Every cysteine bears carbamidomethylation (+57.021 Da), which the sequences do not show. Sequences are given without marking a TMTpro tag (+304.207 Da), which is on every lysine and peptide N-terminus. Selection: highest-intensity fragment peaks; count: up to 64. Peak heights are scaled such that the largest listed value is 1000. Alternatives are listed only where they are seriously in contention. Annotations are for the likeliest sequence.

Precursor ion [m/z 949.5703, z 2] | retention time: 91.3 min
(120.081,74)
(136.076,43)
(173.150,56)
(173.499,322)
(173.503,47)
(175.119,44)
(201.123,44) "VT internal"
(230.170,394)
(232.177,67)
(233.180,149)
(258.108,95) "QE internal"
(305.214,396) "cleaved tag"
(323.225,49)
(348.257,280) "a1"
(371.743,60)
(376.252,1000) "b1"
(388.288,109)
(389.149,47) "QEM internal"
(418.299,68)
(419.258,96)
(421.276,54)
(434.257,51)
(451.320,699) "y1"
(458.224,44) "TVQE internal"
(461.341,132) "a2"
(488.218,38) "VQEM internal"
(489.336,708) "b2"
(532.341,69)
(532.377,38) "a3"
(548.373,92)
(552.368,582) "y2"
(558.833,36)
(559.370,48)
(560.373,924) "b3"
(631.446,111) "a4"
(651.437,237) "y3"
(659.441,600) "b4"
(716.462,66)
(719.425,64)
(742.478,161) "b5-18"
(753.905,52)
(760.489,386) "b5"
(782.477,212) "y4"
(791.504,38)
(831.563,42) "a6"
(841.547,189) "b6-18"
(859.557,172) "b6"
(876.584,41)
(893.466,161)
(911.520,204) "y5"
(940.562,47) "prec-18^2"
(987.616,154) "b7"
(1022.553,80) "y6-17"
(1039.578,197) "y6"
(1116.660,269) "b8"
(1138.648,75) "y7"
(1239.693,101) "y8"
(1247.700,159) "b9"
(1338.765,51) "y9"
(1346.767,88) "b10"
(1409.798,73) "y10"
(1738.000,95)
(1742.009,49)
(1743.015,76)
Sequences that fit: {"AIAVTVQEMVTK": "99%"}
PTMs: only the fixed ones | Molecular formula: C72[13C]14H150N16[15N]4O24S | Calculated monoisotopic mass: 1897.1204 Da | Share of listed intensity explained: 77% | Cleavages seen: 11 of 11 | Precursor neutral mass: 1897.126 Da | Stretches of unproven order: none

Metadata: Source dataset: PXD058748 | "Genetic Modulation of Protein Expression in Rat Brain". The biological material was derived from Rattus norvegicus. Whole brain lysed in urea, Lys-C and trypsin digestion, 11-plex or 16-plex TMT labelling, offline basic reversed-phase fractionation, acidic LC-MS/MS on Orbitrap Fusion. Sample details: material: whole brain. enzyme=trypsin. Measured on Orbitrap Fusion (HCD).